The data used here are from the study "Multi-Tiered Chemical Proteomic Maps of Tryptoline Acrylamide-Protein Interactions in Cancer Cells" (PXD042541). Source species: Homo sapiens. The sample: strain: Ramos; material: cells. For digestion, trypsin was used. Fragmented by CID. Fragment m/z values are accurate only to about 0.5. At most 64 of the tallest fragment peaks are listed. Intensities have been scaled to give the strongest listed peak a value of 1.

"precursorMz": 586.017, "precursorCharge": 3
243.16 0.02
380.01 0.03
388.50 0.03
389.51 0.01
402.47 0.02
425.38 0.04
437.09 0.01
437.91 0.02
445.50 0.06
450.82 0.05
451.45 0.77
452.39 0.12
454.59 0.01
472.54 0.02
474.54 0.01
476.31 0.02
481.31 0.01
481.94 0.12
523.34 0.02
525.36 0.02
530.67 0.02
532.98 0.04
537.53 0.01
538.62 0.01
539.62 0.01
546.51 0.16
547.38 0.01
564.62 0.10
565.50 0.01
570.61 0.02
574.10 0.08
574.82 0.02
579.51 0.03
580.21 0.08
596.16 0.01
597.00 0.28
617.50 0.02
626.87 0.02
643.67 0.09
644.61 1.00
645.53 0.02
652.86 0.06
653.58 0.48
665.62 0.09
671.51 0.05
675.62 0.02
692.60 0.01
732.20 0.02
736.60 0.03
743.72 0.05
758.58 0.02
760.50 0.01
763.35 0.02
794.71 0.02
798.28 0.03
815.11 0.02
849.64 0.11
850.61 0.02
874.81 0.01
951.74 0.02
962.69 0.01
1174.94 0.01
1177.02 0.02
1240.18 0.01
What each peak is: y1+ (451.45) | y2+ (564.62) | y3+ (665.62) | b4+ (736.60) | b5+ (849.64) | b5++ (425.38) | b6+ (962.69) | b6++ (481.94) | b8++ (597.00) | b9++ (653.58) | y5-H2O++ (445.50) | b9-H2O++ (644.61) | b7++ or y2-H2O+ (546.51) | p-H2O+++ (580.21) | y1+ M+1 (452.39) | y2+ M+1 (565.50) | b5+ M+1 (850.61)
Suggested sequence: [+304.2071]-TNTDILETLK[+304.2071]
Assignment confidence: secure, 99%
PTMs: a TMTpro tag on the N-terminus and a TMTpro tag on K10
Formula: C65[13C]14H136N14[15N]4O25
Theoretical neutral mass: 1755.0275 Da
Backbone bonds with an ion: 6 of 9
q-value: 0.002
Taxon: Homo sapiens
Stretches of unproven order: T1-D4